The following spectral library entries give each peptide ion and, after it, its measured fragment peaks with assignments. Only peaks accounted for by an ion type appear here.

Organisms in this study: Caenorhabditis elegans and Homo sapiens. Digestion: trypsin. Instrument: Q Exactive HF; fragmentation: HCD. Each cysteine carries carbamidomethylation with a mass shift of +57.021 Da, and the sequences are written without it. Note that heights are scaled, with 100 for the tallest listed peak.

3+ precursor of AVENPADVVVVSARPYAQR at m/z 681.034
141.102 5 internal PA-CO
143.118 53 a2
169.098 6 internal PA
171.113 37 b2
175.119 14 y1
187.108 4 internal VS
201.123 8 internal VE-CO
212.104 4 internal NP
216.099 4 internal EN-CO
226.083 12 internal EN-H2O
229.118 13 internal VE
244.093 10 internal EN
284.124 16 internal PAD
286.141 3 internal ADV
300.156 9 b3
383.192 9 internal PADV
474.753 4 y8++
482.263 6 internal PADVV
524.288 3 y9++
573.825 14 y10++
623.358 19 y11++
634.334 7 y5
672.892 35 y12++
730.405 29 y13++
765.924 20 y14++
805.942 4 y15-NH3++
814.451 100 y15++
862.960 4 y16-NH3++
871.472 24 y16++
926.988 9 y17-H2O++
931.474 8 y8-NH3
935.997 28 y17++
1030.541 5 y9-NH3
1129.622 6 y10-NH3
1228.676 5 y11-NH3
Posterior probability: 99%